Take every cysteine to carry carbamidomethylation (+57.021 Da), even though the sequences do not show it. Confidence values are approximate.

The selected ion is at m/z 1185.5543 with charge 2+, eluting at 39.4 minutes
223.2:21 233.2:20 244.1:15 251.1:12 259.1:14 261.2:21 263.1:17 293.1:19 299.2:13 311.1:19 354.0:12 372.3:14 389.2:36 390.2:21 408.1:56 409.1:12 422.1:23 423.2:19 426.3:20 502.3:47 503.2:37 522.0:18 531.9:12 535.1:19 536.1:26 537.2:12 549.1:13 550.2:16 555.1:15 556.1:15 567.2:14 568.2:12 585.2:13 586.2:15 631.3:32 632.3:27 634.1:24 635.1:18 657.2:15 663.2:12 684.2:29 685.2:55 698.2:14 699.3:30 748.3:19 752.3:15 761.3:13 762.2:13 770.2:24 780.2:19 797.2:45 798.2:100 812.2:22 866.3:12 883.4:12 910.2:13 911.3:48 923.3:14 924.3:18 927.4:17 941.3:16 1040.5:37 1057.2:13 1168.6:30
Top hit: SYDNSIVKPNYFYQDKPYE - fairly confident
PTMs: none; Formula: C110H152N24O35; Precursor mass error: +3.7 ppm; Intensity explained: 20%; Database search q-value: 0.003; Neutral mass: 2369.094 Da; Order not shown by the fragments: S1-Y2, D3-S5, I6-D15, Y18-E19
Marked peaks: a2+ = 223.2, b2-H2O+ = 233.2, b2+ = 251.1, y2-H2O+ = 293.1, y2+ = 311.1, y3+ = 408.1, y3+ 13C = 409.1, y4+ = 536.1, y4+ 13C = 537.2, b5-H2O+ = 549.1, b5-NH3+ = 550.2, b5+ = 567.2, b6-NH3+ = 663.2, b7-H2O+ or y6-H2O+ = 761.3, y7-H2O+ = 924.3

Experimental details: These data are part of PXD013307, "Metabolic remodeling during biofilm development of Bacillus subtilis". The biological material was derived from Bacillus subtilis subsp. subtilis NCIB 3610 = ATCC 6051 = DSM 10. The sample: strain: NCIB 3610; material: pellicle biofilm cells; time: 32 h. Protein cleavage by trypsin. The experiment used HCD for fragmentation. Fragment m/z values are accurate only to about 0.5.